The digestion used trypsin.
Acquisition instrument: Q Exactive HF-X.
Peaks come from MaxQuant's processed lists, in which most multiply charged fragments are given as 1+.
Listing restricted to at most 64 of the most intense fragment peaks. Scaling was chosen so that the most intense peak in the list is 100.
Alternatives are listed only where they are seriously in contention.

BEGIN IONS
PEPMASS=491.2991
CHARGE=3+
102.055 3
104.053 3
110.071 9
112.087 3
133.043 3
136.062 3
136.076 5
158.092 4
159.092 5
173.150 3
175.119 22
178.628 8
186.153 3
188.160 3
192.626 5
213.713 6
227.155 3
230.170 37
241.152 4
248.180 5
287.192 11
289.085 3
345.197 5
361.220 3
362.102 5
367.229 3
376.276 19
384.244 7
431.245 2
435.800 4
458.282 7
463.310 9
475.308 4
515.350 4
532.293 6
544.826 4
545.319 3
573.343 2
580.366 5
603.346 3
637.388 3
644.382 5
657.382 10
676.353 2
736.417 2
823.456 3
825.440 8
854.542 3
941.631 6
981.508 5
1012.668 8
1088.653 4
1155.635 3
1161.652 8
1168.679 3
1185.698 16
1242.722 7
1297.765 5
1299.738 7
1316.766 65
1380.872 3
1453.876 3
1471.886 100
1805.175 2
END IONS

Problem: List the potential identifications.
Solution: [+229.1629]-GPPVSC[+57.0215]IK[+229.1629]R, probability 0.95

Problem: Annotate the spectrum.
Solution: imm R-NH3 112.087, imm C(cam) 133.043, y1-NH3 158.092, y1 175.119, cleaved tag 230.170, b1 287.192, b2 384.244, y2-NH3 515.350, y7++ 544.826, b4 580.366, y7 1088.653, y8-NH3 1168.679, y8 1185.698, b8 1297.765, prec 1471.886

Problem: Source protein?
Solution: Lactotransferrin (LTF, P02788), residues 50 to 58.